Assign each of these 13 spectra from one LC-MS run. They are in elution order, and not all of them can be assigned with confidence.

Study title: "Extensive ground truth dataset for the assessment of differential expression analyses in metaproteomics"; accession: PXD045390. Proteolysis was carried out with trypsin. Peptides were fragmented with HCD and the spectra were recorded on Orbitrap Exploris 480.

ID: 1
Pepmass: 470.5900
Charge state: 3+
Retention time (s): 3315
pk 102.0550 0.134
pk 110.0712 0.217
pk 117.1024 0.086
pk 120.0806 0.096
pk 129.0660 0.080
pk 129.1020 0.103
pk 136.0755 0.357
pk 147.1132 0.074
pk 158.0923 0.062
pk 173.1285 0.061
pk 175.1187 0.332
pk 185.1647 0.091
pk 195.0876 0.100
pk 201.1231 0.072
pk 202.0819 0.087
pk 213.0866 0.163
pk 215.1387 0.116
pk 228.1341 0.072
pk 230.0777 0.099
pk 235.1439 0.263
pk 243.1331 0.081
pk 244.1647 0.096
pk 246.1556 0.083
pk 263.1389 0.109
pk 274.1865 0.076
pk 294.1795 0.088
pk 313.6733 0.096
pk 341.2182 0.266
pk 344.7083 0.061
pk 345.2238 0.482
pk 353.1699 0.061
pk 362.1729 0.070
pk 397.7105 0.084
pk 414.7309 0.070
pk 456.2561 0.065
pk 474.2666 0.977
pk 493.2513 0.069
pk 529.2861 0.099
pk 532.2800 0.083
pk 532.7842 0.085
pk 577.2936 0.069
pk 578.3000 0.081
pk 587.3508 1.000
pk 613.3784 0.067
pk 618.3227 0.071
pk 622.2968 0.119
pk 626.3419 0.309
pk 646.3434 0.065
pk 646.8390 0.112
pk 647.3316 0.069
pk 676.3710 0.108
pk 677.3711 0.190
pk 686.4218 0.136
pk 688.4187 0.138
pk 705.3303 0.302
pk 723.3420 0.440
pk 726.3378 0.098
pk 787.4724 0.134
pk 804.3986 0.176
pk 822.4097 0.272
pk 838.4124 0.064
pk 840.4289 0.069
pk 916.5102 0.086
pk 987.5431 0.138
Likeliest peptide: VQGHAETVLEAVR isolated at M+1 (very strong)
Monoisotopic mass: 1407.7470 Da
Stretches of unproven order: V1-Q2, G3-H4
Ion assignments: 587.35: y5, 474.27: y4, 345.22: y3, 723.34: b7, 175.12: y1, 705.33: b7-H2O, 822.41: b8, 110.07: imm H, 804.40: b8-H2O, 987.54: y9, 686.42: y6, 787.47: y7, 102.06: imm E, 622.30: b6, 215.14: int LE-CO, 646.84: y12-NH3++, 195.09: int GH, 294.18: y5++, 916.51: y8, 243.13: int LE, 274.19: y2, 228.13: b2, 201.12: int TV, 362.17: b7++, 493.25: b5, 456.26: y4-H2O, 646.34: y12-H2O++, 158.09: y1-NH3, 353.17: b7-H2O++, 173.13: int TV-CO

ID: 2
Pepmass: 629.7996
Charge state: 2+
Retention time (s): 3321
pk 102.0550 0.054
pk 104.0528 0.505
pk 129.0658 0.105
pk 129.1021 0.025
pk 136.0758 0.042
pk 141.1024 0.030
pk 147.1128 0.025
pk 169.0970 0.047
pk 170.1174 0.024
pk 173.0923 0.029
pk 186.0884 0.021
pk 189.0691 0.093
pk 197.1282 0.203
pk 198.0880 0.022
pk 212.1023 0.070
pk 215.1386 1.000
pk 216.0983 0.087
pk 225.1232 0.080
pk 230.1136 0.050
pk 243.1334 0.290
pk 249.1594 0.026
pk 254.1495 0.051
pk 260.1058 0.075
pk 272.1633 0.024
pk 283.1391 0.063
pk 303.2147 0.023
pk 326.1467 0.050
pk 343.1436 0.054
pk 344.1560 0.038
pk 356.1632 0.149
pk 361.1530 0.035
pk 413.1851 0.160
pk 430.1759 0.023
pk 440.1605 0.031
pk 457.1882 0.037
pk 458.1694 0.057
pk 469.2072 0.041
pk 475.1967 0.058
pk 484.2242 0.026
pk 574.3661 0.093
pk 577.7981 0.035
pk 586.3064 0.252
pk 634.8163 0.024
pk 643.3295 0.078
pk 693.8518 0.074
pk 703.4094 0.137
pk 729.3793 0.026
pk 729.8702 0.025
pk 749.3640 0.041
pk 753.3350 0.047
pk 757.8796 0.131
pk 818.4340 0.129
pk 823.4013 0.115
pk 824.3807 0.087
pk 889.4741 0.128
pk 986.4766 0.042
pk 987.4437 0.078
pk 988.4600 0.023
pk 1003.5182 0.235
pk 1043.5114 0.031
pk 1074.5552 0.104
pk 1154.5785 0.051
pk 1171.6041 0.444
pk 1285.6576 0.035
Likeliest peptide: ASLYAN(+0.98)AEYQK (weak)
Ion assignments: 824.38: y7, 987.44: y8, 102.06: imm E, 254.15: b3-H2O, 753.34: y6, 136.08: imm Y, 147.11: y1, 129.10: y1-H2O, 272.16: b3

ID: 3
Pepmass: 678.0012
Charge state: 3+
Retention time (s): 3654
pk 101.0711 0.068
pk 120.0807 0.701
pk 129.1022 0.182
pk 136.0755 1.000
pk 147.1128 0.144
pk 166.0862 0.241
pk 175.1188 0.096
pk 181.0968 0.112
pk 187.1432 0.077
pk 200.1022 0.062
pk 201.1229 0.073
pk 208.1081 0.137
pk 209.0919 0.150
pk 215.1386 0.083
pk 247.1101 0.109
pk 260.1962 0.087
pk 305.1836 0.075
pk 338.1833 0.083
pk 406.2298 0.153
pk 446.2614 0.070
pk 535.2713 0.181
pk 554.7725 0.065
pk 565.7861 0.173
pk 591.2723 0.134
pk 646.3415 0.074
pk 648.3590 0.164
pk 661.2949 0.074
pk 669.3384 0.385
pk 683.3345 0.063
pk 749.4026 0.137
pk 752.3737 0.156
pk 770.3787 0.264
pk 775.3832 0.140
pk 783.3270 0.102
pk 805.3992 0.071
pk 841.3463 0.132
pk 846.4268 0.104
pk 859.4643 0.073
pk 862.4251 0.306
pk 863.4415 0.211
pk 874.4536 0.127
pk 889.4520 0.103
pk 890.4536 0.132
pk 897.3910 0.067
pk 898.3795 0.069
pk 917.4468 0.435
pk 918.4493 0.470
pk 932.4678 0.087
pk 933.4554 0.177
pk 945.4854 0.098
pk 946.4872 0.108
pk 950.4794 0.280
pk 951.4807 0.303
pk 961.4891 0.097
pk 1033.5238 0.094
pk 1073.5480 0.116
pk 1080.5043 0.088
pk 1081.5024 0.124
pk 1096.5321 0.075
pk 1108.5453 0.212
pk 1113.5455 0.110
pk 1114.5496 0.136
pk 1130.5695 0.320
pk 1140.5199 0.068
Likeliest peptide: VDRPASGSFYSNTIETGTK isolated at M+2 (very strong)
Monoisotopic mass: 2028.9752 Da
Source protein: Polysaccharidase secreted via PrsDE Type I exporter (plyB, Q1MEW2)
Protein positions: 317-335
Protein's organism: Rhizobium johnstonii
Stretches of unproven order: V1-S8, G17-T18
Ion assignments: 136.08: imm Y, 120.08: imm F, 918.45: b9 iso1, 917.45: b9, 951.48: y9 iso1, 950.48: y9, 770.38: b8, 863.44: y8, 129.10: y1-H2O, 535.27: y5, 933.46: y9-NH3, 648.36: y6, 752.37: b8-H2O, 406.23: y4, 147.11: y1, 749.40: y7, 1114.55: y10 iso1, 890.45: a9 iso1, 1081.50: b10 iso1, 1113.55: y10, 846.43: y8-NH3, 889.45: a9, 1080.50: b10, 932.47: y9-H2O, 215.14: int TI, 187.14: int TI-CO, 305.18: y3

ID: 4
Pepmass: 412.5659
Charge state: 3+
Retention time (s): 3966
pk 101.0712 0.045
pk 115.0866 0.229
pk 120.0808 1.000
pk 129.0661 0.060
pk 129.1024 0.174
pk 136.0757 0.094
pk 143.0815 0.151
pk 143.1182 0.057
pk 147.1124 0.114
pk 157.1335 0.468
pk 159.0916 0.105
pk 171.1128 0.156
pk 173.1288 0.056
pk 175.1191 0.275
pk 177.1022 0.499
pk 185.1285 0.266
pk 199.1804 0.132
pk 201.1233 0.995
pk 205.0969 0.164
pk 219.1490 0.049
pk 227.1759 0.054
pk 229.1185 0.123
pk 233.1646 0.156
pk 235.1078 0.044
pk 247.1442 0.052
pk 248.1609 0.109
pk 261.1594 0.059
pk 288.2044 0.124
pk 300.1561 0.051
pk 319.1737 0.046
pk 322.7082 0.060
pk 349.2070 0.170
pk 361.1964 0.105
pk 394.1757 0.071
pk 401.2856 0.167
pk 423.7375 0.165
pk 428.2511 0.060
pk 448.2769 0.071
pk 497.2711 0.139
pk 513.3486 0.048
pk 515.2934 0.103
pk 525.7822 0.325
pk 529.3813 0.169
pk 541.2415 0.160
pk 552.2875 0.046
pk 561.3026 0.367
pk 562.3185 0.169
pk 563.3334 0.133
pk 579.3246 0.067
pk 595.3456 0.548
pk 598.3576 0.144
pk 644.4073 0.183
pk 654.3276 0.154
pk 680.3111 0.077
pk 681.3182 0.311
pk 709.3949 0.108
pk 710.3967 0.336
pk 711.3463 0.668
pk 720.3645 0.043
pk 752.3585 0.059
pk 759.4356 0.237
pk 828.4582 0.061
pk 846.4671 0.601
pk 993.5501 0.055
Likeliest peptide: IAGFSDDKIIR isolated at M+1 (very strong)
Monoisotopic mass: 1233.6717 Da
Stretches of unproven order: none
Ion assignments: 120.08: imm F, 846.47: y7, 157.13: a2, 561.30: y10++, 525.78: y9++, 175.12: y1, 185.13: b2, 759.44: y6, 644.41: y5, 529.38: y4, 401.29: y3, 423.74: y7++, 497.27: y8++, 288.20: y2, 828.46: y7-H2O, 322.71: y5++

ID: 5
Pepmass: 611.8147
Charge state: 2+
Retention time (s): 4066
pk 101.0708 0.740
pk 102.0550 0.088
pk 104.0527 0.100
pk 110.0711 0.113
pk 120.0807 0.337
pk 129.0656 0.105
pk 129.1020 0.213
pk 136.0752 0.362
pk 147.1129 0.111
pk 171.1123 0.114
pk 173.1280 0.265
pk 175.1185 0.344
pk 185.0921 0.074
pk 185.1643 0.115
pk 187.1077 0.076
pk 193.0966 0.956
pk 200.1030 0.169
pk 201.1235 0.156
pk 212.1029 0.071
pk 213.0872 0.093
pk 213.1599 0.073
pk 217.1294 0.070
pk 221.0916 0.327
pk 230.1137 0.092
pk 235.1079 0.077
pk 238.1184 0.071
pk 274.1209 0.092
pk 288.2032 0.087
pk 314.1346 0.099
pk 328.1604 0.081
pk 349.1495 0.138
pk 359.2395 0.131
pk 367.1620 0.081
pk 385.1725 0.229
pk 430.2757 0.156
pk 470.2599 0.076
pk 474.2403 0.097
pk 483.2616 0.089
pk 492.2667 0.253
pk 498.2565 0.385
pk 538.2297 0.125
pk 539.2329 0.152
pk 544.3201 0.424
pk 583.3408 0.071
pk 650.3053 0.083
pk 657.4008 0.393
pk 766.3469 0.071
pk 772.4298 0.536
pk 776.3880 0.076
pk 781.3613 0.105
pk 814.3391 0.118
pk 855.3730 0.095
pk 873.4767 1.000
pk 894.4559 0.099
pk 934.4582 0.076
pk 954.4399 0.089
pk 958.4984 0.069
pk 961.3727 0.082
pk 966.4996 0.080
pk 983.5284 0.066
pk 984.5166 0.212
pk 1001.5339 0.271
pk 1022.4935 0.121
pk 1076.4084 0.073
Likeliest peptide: GYQTDINAALR isolated at M+1 (very strong)
Monoisotopic mass: 1220.6149 Da
Stretches of unproven order: G1-Y2
Ion assignments: 873.48: y8, 193.10: a2, 101.07: imm Q, 772.43: y7, 544.32: y5, 657.40: y6, 136.08: imm Y, 175.12: y1, 221.09: b2, 1001.53: y9, 492.27: y9-H2O++, 984.52: y9-NH3, 430.28: y4, 349.15: b3, 359.24: y3, 230.11: int QT, 288.20: y2, 212.10: int QT-H2O, 983.53: y9-H2O

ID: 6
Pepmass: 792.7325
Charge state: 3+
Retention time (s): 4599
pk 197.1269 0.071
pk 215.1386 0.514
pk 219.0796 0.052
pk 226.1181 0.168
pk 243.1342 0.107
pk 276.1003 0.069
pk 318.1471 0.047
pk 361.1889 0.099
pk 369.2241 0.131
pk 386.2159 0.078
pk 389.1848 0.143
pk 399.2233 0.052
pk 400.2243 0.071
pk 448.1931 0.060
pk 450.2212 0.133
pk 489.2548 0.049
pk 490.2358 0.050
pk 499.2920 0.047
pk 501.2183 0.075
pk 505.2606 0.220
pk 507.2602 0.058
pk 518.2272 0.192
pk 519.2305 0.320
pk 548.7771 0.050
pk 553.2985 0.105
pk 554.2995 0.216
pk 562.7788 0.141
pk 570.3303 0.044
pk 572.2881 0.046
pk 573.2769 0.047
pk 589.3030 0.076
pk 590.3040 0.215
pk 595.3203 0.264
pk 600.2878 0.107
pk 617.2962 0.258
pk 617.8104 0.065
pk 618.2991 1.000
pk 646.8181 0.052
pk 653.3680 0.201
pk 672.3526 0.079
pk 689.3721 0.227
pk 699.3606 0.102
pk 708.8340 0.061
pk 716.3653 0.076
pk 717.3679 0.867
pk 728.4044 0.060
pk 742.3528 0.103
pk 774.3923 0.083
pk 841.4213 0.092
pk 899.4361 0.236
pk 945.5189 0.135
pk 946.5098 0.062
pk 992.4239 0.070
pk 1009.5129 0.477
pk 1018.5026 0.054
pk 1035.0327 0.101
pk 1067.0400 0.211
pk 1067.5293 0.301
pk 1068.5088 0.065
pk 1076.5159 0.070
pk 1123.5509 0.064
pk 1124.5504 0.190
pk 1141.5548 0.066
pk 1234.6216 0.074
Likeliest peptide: EIPSGFRQPEPQPAVM(+15.99)PEPPR isolated at M+1 (strong)
Monoisotopic mass: 2374.1740 Da
Stretches of unproven order: E1-I2, S4-E10, P11-Q12, P13-A14, P17-E18, P19-R21
Ion assignments: 215.14: a2, 1009.51: y9, 595.32: y5, 505.26: y9++, 1067.04: y19++, 1124.55: b10-NH3, 562.78: b10-NH3++, 945.52: y9-CH4SO, 369.22: y3, 243.13: b2, 742.35: y6, 1035.03: y19-CH4SO++, 841.42: y7, 1234.62: y11, 1141.55: b10, 617.81: y11++, 1018.50: y18++, 489.25: int GFRQ, 318.15: int AVM(+15.99)

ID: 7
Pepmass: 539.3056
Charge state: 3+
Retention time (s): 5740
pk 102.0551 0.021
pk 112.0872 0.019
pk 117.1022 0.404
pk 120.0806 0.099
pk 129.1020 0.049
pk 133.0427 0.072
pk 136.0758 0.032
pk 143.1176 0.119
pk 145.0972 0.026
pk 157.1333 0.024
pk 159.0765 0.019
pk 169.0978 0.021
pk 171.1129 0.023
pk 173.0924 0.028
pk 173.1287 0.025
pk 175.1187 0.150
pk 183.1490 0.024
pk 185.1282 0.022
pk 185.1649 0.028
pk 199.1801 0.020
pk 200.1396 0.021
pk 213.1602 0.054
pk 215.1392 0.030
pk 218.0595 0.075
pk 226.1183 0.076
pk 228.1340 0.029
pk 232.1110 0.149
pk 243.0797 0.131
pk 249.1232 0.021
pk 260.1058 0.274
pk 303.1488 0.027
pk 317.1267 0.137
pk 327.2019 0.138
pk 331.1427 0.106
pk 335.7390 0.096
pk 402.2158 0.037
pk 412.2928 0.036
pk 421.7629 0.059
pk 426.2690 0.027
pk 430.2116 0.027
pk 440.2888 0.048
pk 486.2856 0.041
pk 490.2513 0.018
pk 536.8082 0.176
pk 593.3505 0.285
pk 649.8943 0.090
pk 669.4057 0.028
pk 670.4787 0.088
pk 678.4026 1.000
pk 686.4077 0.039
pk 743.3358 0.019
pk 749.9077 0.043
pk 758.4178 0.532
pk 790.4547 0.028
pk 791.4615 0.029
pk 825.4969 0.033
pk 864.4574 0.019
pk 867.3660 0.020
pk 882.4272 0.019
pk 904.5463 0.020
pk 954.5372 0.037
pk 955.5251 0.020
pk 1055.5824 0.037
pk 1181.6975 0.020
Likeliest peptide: VC(+57.02)GLLTEGDLLLRR isolated at M+1 (very strong)
Monoisotopic mass: 1613.8923 Da
Source protein: CBS domain-containing protein (pRL90009, Q1M8W5)
Protein positions: 44-57
Protein's organism: Rhizobium johnstonii
Stretches of unproven order: G8-D9, L10-R13
Ion assignments: 678.40: y12++, 758.42: y13++, 593.35: y10++, 260.11: b2, 536.81: y9++, 175.12: y1, 232.11: a2, 317.13: b3, 143.12: int GL-CO, 331.14: int C(+57.02)GL, 335.74: y5++, 649.89: y11++, 218.06: int C(+57.02)G, 133.04: imm C(cam), 421.76: y7++, 749.91: y13-NH3++, 486.29: y8++, 402.22: a4, 1055.58: y9-NH3, 954.54: y8-NH3, 825.50: y7-NH3, 215.14: int LT, 430.21: b4, 171.11: int GL, 102.06: imm E, 112.09: imm R-NH3

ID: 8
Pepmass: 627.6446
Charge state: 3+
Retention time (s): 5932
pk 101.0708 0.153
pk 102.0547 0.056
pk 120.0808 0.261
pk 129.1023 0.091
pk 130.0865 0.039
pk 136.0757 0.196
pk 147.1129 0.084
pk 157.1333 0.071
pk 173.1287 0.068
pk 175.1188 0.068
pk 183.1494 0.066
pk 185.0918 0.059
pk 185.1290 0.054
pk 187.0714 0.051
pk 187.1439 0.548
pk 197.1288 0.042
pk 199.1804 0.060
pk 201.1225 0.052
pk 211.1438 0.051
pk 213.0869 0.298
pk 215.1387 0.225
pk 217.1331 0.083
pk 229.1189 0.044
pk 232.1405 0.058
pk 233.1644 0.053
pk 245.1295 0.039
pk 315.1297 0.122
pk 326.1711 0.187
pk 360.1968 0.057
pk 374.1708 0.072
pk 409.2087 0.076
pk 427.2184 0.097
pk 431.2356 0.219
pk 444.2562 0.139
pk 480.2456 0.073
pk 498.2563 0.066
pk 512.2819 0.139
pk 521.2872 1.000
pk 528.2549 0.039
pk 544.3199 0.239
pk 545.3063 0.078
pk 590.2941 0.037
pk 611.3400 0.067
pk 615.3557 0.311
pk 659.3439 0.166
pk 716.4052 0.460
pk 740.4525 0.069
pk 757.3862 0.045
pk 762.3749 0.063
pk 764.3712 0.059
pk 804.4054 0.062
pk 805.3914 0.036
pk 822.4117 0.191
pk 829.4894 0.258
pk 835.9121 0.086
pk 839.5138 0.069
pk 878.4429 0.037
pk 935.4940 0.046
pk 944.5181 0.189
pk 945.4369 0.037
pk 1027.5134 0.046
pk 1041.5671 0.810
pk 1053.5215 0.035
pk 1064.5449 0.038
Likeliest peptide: ADQIGSPFEIYNTPATR isolated at M+1 (very strong)
Monoisotopic mass: 1878.9112 Da
Stretches of unproven order: A1-D2, I4-F8, P14-T16
Ion assignments: 120.08: imm F, 136.08: imm Y, 822.41: y7, 659.34: y6, 101.07: imm Q, 444.26: y4, 315.13: b3, 545.31: y5, 175.12: y1, 804.41: y7-H2O, 102.05: imm E, 187.07: b2, 935.49: y8, 1064.54: y9, 945.44: b9, 805.39: y7-NH3

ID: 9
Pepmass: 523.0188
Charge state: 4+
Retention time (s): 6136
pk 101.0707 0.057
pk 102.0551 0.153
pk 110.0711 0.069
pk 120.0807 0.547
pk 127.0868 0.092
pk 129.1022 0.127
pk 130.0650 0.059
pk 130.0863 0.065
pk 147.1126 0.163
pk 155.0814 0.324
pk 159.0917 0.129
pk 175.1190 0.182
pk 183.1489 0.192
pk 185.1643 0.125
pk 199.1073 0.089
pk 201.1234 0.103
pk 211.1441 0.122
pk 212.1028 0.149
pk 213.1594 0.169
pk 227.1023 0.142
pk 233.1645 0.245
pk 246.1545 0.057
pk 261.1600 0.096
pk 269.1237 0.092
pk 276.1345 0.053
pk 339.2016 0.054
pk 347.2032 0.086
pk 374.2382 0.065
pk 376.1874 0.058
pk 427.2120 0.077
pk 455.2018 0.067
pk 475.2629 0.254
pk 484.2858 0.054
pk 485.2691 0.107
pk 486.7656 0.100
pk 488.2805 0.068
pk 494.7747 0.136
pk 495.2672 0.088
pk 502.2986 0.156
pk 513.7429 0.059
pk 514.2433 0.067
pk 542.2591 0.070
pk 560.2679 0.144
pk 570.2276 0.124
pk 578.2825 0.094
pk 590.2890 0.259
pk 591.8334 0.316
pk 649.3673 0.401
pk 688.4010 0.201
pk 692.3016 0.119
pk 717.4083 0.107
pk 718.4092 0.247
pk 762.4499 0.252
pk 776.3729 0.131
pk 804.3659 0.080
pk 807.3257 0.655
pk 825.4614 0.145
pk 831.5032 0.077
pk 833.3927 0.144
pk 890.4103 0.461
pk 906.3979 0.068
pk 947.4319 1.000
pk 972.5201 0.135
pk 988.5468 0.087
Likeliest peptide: DRFGSEDVPIFHSLEIAR isolated at M+1 (very strong)
Monoisotopic mass: 2087.0436 Da
Stretches of unproven order: D1-E6, P9-I10, S13-L14, E15-I16
Ion assignments: 807.33: b7, 120.08: imm F, 591.83: y10++, 688.40: y6, 175.12: y1, 102.06: imm E, 825.46: y7, 972.52: y8, 692.30: b6, 486.77: y8++, 495.27: int PIFH, 110.07: imm H, 488.28: y4, 906.40: b8, 246.15: y2

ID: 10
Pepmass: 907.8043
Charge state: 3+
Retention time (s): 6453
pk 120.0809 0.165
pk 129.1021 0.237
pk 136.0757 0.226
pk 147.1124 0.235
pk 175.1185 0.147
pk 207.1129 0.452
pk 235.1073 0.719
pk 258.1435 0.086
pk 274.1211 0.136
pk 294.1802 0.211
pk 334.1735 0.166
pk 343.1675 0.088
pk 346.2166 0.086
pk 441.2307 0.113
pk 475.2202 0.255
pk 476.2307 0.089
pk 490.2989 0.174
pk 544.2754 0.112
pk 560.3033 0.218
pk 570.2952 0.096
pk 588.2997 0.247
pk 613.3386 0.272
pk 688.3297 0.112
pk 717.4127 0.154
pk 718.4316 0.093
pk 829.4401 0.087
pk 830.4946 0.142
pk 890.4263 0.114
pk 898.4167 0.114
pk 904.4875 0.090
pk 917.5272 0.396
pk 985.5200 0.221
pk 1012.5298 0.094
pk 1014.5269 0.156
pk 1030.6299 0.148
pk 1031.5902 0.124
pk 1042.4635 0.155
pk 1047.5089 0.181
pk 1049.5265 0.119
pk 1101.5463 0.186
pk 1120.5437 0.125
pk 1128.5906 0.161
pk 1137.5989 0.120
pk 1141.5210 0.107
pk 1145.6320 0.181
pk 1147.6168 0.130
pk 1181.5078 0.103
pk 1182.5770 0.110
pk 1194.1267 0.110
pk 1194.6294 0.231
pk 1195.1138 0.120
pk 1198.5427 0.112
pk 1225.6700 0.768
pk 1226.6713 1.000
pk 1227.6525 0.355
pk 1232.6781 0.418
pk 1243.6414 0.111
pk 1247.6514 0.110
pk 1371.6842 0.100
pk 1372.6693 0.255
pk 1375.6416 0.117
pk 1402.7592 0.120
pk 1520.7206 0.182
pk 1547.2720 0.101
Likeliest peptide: AYVDN(+0.98)GNKLAAEAGLSDLSLEDVVKK isolated at M+1 (moderate); alternatively AYVDNGN(+0.98)KLAAEAGLSDLSLEDVVKK isolated at M+1 (very weak)
Ion assignments for the leading candidate: 235.11: b2, 207.11: a2, 1232.68: y11, 917.53: y8, 129.10: y1-H2O, 147.11: y1, 1194.63: y23++ iso1, 136.08: imm Y, 1047.51: b10, 1145.63: y10, 334.17: b3, 717.41: y6, 1030.63: y9, 830.49: y7, 1402.76: y13, 1375.64: b14, 688.33: b14++, 1243.64: y24++, 1194.13: y23++, 829.44: y24+++, 258.14: int GLS

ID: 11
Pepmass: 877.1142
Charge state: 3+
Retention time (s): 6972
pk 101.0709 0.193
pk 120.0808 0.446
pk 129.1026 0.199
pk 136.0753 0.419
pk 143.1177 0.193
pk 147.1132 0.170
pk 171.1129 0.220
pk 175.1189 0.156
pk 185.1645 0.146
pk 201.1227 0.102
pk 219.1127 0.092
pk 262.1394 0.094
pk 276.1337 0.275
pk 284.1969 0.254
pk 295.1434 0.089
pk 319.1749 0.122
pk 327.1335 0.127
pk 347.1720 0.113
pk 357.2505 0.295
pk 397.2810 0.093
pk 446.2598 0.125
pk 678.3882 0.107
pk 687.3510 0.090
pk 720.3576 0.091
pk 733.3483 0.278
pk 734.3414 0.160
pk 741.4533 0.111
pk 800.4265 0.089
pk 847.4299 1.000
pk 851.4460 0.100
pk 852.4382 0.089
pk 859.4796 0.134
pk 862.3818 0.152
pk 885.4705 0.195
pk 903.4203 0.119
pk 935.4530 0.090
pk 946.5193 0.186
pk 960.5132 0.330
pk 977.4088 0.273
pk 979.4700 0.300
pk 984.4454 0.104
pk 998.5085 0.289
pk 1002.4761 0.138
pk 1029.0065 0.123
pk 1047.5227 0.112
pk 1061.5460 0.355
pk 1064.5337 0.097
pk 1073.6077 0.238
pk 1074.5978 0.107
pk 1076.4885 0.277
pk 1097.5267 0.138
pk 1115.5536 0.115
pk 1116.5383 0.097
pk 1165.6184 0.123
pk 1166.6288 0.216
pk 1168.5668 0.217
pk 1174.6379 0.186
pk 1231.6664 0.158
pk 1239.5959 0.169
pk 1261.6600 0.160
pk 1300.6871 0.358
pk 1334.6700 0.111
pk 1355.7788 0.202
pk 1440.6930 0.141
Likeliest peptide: VETIHDGMTLAAQSLDSGATALALDK isolated at M+1 (strong)
Monoisotopic mass: 2627.3112 Da
Source protein: Anthranilate phosphoribosyltransferase (trpD, Q1MGE2)
Protein positions: 304-329
Protein's organism: Rhizobium johnstonii
Stretches of unproven order: V1-T9, G18-L22, A23-L24
Ion assignments: 1061.55: y11, 1168.57: b11, 129.10: y1-H2O, 101.07: imm Q, 1174.64: y12, 946.52: y10, 147.11: y1, 1239.60: b12, 1261.66: y13, 734.34: b7-H2O, 1097.53: b10, 859.48: y9, 446.26: y4, 984.45: b9, 201.12: a2, 262.14: y2

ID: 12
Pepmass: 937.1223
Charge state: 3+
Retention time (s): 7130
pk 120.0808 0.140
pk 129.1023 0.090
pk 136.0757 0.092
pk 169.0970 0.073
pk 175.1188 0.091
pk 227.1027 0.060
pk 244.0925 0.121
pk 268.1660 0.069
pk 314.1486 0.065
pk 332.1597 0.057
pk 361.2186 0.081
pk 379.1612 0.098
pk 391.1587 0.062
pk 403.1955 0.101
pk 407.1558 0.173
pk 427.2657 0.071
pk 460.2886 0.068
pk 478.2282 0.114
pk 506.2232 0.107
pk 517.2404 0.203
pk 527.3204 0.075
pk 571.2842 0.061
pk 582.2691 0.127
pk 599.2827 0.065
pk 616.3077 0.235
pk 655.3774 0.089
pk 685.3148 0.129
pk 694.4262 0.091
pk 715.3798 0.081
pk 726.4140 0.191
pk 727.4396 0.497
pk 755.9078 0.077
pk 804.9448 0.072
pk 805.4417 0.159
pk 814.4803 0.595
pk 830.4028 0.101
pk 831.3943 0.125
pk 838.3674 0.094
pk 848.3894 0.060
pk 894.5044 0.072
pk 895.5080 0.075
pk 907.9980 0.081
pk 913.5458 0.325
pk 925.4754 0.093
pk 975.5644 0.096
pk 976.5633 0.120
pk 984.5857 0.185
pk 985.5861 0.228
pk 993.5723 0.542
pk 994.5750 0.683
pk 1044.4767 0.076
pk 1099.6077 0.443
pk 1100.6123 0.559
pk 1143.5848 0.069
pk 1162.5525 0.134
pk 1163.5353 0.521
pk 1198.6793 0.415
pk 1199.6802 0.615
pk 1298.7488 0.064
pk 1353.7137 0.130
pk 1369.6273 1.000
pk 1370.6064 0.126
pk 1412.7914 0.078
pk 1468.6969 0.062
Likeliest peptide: TNNLQYNPVVFENLPEVN(+0.98)AAYDAGR (weak)
Ion assignments: 1163.54: y11, 120.08: imm F, 582.27: y11++, 838.37: y8, 136.08: imm Y, 175.12: y1, 1143.58: b10, 571.28: b5, 848.39: b7

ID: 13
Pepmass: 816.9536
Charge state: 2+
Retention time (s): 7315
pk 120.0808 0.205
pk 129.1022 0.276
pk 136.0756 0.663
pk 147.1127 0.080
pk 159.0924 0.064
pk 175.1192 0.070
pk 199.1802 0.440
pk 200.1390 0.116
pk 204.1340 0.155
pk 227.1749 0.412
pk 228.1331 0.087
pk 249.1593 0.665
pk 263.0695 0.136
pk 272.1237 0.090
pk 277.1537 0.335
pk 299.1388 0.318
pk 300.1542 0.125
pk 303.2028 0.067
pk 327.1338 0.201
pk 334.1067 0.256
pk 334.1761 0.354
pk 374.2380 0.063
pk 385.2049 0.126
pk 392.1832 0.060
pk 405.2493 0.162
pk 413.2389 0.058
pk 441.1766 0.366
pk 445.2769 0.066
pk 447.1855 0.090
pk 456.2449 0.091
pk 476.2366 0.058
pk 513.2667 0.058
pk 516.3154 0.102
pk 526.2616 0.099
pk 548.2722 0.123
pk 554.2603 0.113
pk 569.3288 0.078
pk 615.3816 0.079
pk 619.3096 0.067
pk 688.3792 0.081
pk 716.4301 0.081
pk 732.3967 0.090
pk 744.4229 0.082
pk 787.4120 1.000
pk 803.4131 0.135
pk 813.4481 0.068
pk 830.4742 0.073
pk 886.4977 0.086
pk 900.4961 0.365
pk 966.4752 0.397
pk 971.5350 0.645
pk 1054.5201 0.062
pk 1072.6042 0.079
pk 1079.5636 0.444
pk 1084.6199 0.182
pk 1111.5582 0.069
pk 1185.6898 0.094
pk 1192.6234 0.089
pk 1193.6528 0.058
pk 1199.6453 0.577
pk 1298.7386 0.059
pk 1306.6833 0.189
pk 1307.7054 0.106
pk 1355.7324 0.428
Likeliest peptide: YIGVDIALPMIEAAR isolated at M+1 (strong)
Monoisotopic mass: 1630.8753 Da
Stretches of unproven order: Y1-I2, P9-A14
Ion assignments: 787.41: y7, 249.16: a2, 136.08: imm Y, 971.54: y9, 1199.65: y11, 1355.73: y13, 900.50: y8, 334.18: b3, 277.15: b2, 1084.62: y10, 385.20: y7-H2O++, 300.15: int DIA, 548.27: b5, 732.40: b7, 272.12: int GVD, 175.12: y1, 413.24: int DIAL